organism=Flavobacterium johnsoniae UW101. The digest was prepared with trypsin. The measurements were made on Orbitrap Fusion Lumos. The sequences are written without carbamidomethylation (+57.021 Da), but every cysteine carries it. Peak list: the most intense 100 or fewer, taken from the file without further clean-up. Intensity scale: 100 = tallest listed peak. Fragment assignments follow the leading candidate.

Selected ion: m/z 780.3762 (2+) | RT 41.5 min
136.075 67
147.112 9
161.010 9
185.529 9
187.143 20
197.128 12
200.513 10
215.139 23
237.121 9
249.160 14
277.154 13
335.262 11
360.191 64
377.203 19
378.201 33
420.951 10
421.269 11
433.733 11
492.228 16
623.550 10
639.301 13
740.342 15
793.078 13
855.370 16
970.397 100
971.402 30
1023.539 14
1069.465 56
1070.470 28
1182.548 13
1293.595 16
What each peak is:
m/z 136.075: imm Y
m/z 147.112: y1
m/z 187.143: a2
m/z 197.128: b2-H2O
m/z 215.139: b2
m/z 249.160: internal-YL-CO
m/z 277.154: internal-YL
m/z 360.191: b3-H2O
m/z 377.203: y3
m/z 378.201: b3
m/z 492.228: y4
m/z 639.301: y5
m/z 740.342: y6
m/z 855.370: y7
m/z 970.397: y8
m/z 971.402: y8 isotope
m/z 1069.465: y9
m/z 1070.470: y9 isotope
m/z 1182.548: y10
Assignment: ITYLVN[Deamidated]DTFDTEK
How sure: 0.99
Theoretical neutral mass: 1558.7403 Da; Precursor error: -1.6 ppm; Bond coverage: 10 of 12; Organism: Flavobacterium johnsoniae